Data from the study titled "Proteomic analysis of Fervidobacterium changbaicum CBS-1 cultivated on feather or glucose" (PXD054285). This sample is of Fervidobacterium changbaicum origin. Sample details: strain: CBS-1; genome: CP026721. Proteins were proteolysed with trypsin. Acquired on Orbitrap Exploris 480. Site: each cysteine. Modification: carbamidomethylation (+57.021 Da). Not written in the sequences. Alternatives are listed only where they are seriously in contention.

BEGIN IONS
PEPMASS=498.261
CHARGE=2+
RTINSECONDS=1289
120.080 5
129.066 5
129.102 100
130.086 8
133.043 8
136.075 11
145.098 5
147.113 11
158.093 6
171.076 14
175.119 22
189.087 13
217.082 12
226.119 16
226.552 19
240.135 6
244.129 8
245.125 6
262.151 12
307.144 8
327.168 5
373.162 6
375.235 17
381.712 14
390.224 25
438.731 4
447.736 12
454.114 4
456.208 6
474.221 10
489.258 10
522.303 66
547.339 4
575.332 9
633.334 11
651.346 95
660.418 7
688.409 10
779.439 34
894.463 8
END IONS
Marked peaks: y1 +R 175.119, y2 +S 262.151, y3 +L 375.235, y4 +F 522.303, y5 +E 651.346, y6 +K 779.439, y6(2+) 390.224, y7 +D 894.463, y7(2+) 447.736, b2 +TD 217.082, b4 +KE 474.221, y1-NH3 158.093, y2-NH3 245.125, y5-H2O 633.334, y6-NH3(2+) 381.712, y7-H2O(2+) 438.731, b3-H2O 327.168, b4-H2O 456.208, a2 189.087, p-H2O(2+) 489.258, internal DK 244.129, immonium F 120.080
Putative peptide: TDKEFLSR (prob. 99%)
Modifications: none
Formula: C43H70N12O15
Monoisotopic mass: 994.5084 Da
Matched intensity: 61%
Backbone bonds with an ion: 7 of 7
Protein: Cell division protein FtsA (ftsA, A0ABX5QPV3)
Position in protein: 287-294
Measured neutral mass: 994.507 Da